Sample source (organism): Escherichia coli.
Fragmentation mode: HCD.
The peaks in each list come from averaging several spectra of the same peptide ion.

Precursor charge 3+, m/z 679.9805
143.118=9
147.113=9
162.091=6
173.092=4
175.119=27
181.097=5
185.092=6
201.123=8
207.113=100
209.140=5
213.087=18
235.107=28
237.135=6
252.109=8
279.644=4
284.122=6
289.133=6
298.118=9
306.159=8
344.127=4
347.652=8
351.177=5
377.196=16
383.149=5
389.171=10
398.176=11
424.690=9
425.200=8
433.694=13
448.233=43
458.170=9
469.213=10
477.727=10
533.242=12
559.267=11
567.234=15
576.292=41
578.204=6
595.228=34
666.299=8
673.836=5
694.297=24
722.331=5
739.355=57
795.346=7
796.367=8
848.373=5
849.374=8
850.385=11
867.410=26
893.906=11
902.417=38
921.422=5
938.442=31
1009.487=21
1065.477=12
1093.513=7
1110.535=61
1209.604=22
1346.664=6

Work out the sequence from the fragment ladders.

The neutral mass of the precursor (m/z 679.9805, 3+) is 2036.920 Da.

In the y series, reading runs from the C-terminus and begins at water plus a proton (19.018):
y1 175.119: +156.101 = R
y2 306.159: +131.040 = M
y3 377.196: +71.037 = A
y4 448.233: +71.037 = A
y5 576.292: +128.059 = Q
y6 739.355: +163.063 = Y
y7 867.410: +128.055 = Q
y8 938.442: +71.032 = A
y9 1009.487: +71.045 = A
y10 1110.535: +101.048 = T
y11 1209.604: +99.069 = V
y12 1346.664: +137.060 = H
Subtracting the last y ion from MH+: 691.26 = a gap, not read here

Together the steps give {691.26}HVTAAQYQAAMR, with each open stretch written as its mass.

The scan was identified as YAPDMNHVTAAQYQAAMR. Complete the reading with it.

The gap of 691.26 is YAPDMN, calculated 691.264.
Total: 2036.920 Da calculated, 2036.920 Da from the precursor.

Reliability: confident
Peaks accounted for: 175.12: y1+ +R, 306.16: y2+ +M, 377.20: y3+ +A, 448.23: y4+ +A, 576.29: y5+ +Q, 739.36: y6+ +Y, 867.41: y7+ +Q, 938.44: y8+ +A, 1009.49: y9+ +A, 1110.54: y10+ +T, 1209.60: y11+ +V, 1346.66: y12+ +H, 673.84: y12++, 902.42: y16++, 235.11: b2+ +YA, 289.13: y2-NH3+, 559.27: y5-NH3+, 722.33: y6-NH3+, 850.39: y7-NH3+, 921.42: y8-NH3+, 1093.51: y10-NH3+, 893.91: y16-NH3++, 207.11: a2+, 173.09: int. TA, 185.09: int. PD-CO, 201.12: int. VT, 209.14: int. HV-CO, 213.09: int. PD, 237.14: int. HV, 252.11: int. NH, 284.12: int. APD, 344.13: int. PDM, 351.18: int. NHV, 383.15: int. MNH, 458.17: int. PDMN, 595.23: int. PDMNH, 694.30: int. PDMNHV